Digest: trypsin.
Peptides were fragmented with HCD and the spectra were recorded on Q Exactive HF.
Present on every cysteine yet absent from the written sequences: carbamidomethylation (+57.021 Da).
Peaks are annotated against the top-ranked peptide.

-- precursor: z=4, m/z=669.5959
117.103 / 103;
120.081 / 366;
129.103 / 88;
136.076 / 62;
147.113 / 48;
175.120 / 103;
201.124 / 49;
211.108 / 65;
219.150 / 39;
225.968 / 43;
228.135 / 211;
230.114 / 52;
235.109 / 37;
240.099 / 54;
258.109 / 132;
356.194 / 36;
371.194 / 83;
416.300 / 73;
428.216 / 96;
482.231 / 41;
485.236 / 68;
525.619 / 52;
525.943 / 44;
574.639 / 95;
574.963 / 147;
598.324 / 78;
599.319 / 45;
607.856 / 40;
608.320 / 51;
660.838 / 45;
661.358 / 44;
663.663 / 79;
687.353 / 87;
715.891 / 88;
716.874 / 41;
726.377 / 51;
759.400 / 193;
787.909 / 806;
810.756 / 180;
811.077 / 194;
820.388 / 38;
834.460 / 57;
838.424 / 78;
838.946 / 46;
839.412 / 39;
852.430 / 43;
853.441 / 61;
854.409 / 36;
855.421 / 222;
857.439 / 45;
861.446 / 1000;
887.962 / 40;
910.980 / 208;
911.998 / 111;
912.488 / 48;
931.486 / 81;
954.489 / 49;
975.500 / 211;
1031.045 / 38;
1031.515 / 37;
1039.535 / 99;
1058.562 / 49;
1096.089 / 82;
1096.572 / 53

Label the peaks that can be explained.
immonium F = 120.081, y1 = 175.120, int. VT = 201.124, b2-NH3 = 211.108, b2 = 228.135, int. QE-CO = 230.114, int. QE-H2O = 240.099, int. QE = 258.109, b3 = 356.194, int. QEL = 371.194, y3 = 416.300, b4 = 485.236, y14³⁺ = 525.619, y15³⁺ = 574.639, b5 = 598.324, y10²⁺ = 607.856, y12²⁺ = 715.891, b6 = 726.377, y13²⁺ = 759.400, y14²⁺ = 787.909, y15-H2O²⁺ = 852.430, b7 = 855.421, y15²⁺ = 861.446, y16²⁺ = 910.980, b8 = 954.489, y17²⁺ = 975.500, y18²⁺ = 1039.535, y19²⁺ = 1096.089

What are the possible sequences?
- VQQELQEVFGSSERPVTTEDLKR (confidence 99%)

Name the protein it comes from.
aromatase (SMAX5B_011491, A0A2U9BMZ4), residues 344 to 366 (other genes whose proteins hold it: 2).

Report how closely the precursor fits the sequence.
The computed m/z is 669.5963; the error is therefore -0.6 ppm.